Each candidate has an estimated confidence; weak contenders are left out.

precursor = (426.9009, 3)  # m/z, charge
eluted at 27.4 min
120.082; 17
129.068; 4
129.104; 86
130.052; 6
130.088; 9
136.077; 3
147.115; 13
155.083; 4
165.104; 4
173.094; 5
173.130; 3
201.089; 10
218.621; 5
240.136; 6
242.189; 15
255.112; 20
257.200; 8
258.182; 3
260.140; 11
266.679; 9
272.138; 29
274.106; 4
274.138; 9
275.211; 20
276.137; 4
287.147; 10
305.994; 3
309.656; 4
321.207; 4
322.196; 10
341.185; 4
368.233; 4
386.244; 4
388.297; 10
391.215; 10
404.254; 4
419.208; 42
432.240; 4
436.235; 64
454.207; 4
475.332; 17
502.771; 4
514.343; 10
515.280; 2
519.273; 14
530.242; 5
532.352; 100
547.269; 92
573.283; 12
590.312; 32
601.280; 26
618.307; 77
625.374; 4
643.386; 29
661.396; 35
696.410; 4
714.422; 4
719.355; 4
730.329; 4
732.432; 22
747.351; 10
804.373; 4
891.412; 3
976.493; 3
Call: DRFQAEGSLKK (99%)
Modifications: none; Molecular formula: C55H91N17O18; Monoisotopic mass: 1277.6728 Da; Precursor mass error: +6.3 ppm; Explained intensity: 83%; Bonds covered: 9 of 10; Source protein: Cell division cycle 7-related protein kinase (CDC7, O00311); Organism: Homo sapiens; Precursor neutral mass: 1277.681 Da; Residues the ladder does not order: D1-R2
Marked peaks: 120.082 Imm-F, 129.104 y1-H2O, 130.088 y1-NH3, 147.115 y1, 173.094 AE-CO internal, 201.089 AE internal, 242.189 LK internal, 255.112 b2-NH3, 257.200 y2-H2O, 258.182 y2-NH3, 266.679 y5++, 272.138 b2, 274.106 EGS internal, 274.138 b4++, 275.211 y2, 276.137 FQ internal, 309.656 b5++, 322.196 y6-H2O++, 386.244 GSLK internal, 388.297 y3, 391.215 a3, 419.208 b3, 432.240 RFQ internal, 475.332 y4, 514.343 y5-H2O, 519.273 a4, 530.242 b4-NH3, 532.352 y5, 547.269 b4, 590.312 a5, 601.280 b5-NH3, 618.307 b5, 643.386 y6-H2O, 661.396 y6, 714.422 y7-H2O, 719.355 a6, 730.329 b6-NH3, 732.432 y7, 747.351 b6, 804.373 b7, 891.412 b8

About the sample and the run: The sample derives from Homo sapiens. The proteins underwent trypsin digestion. Peptides were fragmented with HCD.